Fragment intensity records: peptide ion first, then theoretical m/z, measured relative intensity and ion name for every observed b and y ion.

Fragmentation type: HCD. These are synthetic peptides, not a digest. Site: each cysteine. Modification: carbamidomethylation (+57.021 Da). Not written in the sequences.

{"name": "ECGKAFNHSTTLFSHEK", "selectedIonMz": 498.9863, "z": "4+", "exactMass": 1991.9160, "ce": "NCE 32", "mass_to_charge": [147.113,207.111,250.627,276.155,290.081,324.161,380.703,396.200,413.214,500.246,525.267,568.622,593.796,617.269,647.315,650.818,724.352,759.870,760.399,861.446,962.494,1049.526], "intensity": [50,18,7,15,11,34,9,8,36,92,5,9,8,11,100,9,6,11,21,11,4,4], "ann": ["y1","y3++","y4++","y2","b2","y5++","y6++","y10+++","y3","y4","y9++","y15+++","y10++","b11++","y5","y11++","y12++","y13++","y6","y7","y8","y9"]}

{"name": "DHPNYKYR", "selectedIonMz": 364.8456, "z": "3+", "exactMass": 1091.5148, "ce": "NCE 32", "mass_to_charge": [175.119,253.093,315.174,338.182,350.146,372.195,420.722,466.277,629.341,743.383], "intensity": [100,84,10,90,9,11,23,45,47,45], "ann": ["y1","b2","y4++","y2","b3","y5++","y6++","y3","y4","y5"]}

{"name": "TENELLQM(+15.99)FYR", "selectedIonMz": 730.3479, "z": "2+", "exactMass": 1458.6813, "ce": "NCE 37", "mass_to_charge": [175.119,231.098,338.182,345.140,380.676,437.218,474.183,485.251,587.267,632.286,700.351,760.345,873.429,986.513,1115.555,1229.598], "intensity": [52,100,31,39,1,2,31,38,5,26,2,47,50,22,6,8], "ann": ["y1","b2","y2","b3","y5++","y6++","b4","y3","b5","y4","b6","y5","y6","y7","y8","y9"]}

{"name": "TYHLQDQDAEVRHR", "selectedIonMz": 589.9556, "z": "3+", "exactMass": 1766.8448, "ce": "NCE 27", "mass_to_charge": [175.119,265.118,284.177,312.178,384.217,402.177,505.760,515.261,563.273,627.303,643.320,683.845,728.844,752.374,758.347,767.427,797.374,1001.432,1010.513,1201.512], "intensity": [12,5,12,1,30,36,21,9,14,56,3,100,3,75,4,1,8,7,1,1], "ann": ["y1","b2","y4++","y2","y6++","b3","y8++","b4","y9++","y10++","b5","y11++","b12++","y12++","b6","y6","b13++","b8","y8","b10"]}

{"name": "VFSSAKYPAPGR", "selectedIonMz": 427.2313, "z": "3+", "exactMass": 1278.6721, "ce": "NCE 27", "mass_to_charge": [165.100,175.119,232.140,247.144,249.145,329.193,330.677,334.176,392.205,394.724,400.230,430.243,440.732,473.759,476.250,492.245,497.283,517.275,590.809,620.340,660.346,783.404,788.441,859.478,946.510,951.493,1033.542], "intensity": [3,4,1,16,10,30,2,2,1,5,7,3,1,8,1,1,100,68,37,1,39,4,6,2,1,1,1], "ann": ["y3++","y1","y2","b2","y5++","y3","y6++","b3","b7++","y7++","y4","y8++","b8++","y9++","b9++","b5","y5","y10++","y11++","b6","y6","b7","y7","y8","y9","b9","y10"]}

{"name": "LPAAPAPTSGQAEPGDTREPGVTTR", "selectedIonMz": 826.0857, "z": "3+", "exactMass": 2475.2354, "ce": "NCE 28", "mass_to_charge": [175.119,211.144,282.181,353.218,450.271,508.778,521.308,630.357,643.328,707.850,743.368,759.400,807.398,835.908,879.424,929.948,978.474,1013.993,1016.548,1062.519,1098.038,1133.557,1182.083,1191.600,1285.650,1460.702], "intensity": [2,8,18,35,2,18,8,4,12,1,2,1,1,4,5,3,31,8,6,100,8,14,2,2,1,1], "ann": ["y1","b2","b3","b4","b5","y9++","b6","y6","y12++","y13++","y14++","y7","y15++","y16++","y17++","y18++","y19++","y20++","y9","y21++","y22++","y23++","y24++","b13","y12","b16"]}